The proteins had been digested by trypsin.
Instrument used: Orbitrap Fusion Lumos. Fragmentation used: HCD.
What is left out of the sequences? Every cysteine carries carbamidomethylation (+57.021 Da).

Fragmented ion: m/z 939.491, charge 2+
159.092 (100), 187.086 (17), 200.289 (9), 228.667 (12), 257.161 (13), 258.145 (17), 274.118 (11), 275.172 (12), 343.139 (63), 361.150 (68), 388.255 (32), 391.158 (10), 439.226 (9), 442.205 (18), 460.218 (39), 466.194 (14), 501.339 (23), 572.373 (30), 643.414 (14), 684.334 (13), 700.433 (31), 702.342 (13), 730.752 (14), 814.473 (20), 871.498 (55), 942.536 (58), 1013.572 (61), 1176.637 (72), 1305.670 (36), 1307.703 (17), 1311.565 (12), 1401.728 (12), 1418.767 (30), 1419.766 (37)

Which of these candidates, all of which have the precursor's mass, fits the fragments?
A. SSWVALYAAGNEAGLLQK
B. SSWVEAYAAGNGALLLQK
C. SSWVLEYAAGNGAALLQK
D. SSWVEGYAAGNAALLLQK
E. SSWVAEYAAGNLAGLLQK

Candidate C, SSWVLEYAAGNGAALLQK. For the b and y ions, the match counts are 6 for A, 6 for B, 16 for C, 6 for D and 6 for E.

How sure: 99%
Fragment annotation: 275.172 y2 | 388.255 y3 | 501.339 y4 | 572.373 y5 | 643.414 y6 | 700.433 y7 | 814.473 y8 | 871.498 y9 | 942.536 y10 | 1013.572 y11 | 1176.637 y12 | 1305.670 y13 | 1418.767 y14 | 361.150 b3 | 460.218 b4 | 702.342 b6 | 257.161 y2-H2O | 258.145 y2-NH3 | 1401.728 y14-NH3 | 343.139 b3-H2O | 442.205 b4-H2O | 684.334 b6-H2O | 274.118 internal SW | 159.092 imm(W) | 1419.766 y14 13C